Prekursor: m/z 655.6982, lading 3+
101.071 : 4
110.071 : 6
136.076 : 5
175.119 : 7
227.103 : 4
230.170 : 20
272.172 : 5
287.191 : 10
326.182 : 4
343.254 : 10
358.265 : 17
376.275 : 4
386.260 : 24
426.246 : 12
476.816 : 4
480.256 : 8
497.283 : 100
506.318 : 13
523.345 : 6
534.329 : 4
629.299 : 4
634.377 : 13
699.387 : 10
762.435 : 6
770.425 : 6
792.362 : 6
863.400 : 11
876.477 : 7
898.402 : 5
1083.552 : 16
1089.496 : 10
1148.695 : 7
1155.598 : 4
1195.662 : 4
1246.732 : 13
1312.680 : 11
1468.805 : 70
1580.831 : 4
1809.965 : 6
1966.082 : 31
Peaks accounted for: 497.283 -> y5; 1195.662 -> y9; 287.191 -> b1; 386.260 -> b2; 770.425 -> b6; 1468.805 -> b10; 326.182 -> y3-NH3; 480.256 -> y5-NH3; 358.265 -> a2; 227.103 -> EP internal; 699.387 -> PEK[TMT6plex]D internal; 230.170 -> intact tag
Sequence: [TMT6plex]-GVPGTEPEK[TMT6plex]DPGPRA (90%)
Chemical formula: C80[13C]8H143N21[15N]2O27
Precursor error: -0.3 ppm
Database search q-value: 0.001
Source protein: Biogenesis of lysosome-related organelles complex 1 subunit 3 (BLOC1S3, Q6QNY0)
Organism: Homo sapiens

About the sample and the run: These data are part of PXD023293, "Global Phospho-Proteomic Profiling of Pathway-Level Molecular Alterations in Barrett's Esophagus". Sample source (organism): Homo sapiens. Sample conditions: material: esophageal biopsy; multiplexed: Barrett's esophagus, paired adjacent normal and non-Barrett's control biopsies. Digestion of the proteins employed trypsin. Which instrument? Q Exactive HF-X. The software merged each recognised isotope cluster into one peak at charge 1.